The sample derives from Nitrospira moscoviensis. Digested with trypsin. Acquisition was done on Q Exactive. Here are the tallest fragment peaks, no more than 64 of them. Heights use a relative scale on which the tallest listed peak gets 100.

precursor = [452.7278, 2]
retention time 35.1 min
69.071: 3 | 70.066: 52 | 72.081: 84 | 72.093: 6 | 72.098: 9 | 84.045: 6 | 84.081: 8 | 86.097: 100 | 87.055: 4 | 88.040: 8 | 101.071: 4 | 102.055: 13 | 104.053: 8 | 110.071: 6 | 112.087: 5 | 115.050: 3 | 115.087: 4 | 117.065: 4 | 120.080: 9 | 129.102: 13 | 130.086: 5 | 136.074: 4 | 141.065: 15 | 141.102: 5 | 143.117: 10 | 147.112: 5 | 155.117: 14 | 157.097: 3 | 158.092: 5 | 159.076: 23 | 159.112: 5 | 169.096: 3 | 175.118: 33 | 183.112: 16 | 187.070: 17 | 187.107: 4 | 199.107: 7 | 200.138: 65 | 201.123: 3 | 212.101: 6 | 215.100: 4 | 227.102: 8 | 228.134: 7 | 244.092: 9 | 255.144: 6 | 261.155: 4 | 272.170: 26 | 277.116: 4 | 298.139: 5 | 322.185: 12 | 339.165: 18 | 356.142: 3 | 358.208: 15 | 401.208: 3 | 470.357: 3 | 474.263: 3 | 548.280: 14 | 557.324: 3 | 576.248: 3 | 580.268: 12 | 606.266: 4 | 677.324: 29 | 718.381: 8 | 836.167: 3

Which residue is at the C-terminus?
The residue is arginine (R).

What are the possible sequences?
GEGLFEPR (strong, 90%)

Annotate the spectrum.
y1 = 175.12, y2 = 272.17, y3 = 401.21, y4 = 548.28, y6 = 718.38, b2 = 187.07, b3 = 244.09, y1-NH3 = 158.09, y2-NH3 = 255.14, b4-H2O = 339.17, a2 = 159.08, int(EP-CO) = 199.11, int(EP) = 227.10, int(FE) = 277.12, Imm-P = 70.07, Imm-E-H2O = 84.05, Imm-L/I = 86.10, Imm-E = 102.06, Imm-R-NH3 = 112.09, Imm-F = 120.08

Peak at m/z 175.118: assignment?
m/z 175.118: y1, the last residue (R), charge 1+.

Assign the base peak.
Identity of m/z 86.097: Imm-L/I - the immonium ion of leucine or isoleucine.

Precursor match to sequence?
The calculated m/z equals 452.7298; accordingly, the error equals -4.4 ppm.